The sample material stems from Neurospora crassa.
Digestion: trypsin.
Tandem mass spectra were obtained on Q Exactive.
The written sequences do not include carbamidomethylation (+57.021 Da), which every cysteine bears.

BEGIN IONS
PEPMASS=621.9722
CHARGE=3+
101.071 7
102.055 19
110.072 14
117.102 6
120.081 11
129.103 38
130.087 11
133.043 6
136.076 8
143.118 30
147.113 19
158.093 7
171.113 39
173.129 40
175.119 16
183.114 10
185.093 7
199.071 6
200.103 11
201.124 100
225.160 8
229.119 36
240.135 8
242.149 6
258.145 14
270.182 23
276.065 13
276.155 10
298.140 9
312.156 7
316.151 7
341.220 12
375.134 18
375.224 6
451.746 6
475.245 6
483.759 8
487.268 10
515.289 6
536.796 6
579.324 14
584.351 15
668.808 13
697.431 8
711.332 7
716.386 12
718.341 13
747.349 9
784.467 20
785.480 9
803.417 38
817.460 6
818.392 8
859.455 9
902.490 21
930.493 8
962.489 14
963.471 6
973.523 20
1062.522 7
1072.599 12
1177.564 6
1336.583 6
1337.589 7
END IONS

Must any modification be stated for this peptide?
No reportable modification.

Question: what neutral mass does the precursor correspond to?
Computed: 1862.895 Da. Method: (m/z − 1.00728) × 3.

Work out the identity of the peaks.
{"Q immonium": 101.071, "E immonium": 102.055, "y1-H2O": 129.103, "y1-NH3": 130.087, "C(cam) immonium": 133.043, "y1": 147.113, "a2": 201.124, "b2": 229.119, "y2-H2O": 258.145, "y2": 276.155, "b3-H2O": 298.140, "b3": 316.151, "int VCD": 375.134, "y3": 375.224, "y11^2": 668.808, "y12^2": 718.341, "y6": 747.349, "y14^2": 818.392, "y8": 962.489}

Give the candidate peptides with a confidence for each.
VESIVCDVSKEDQVEK (confidence 99%)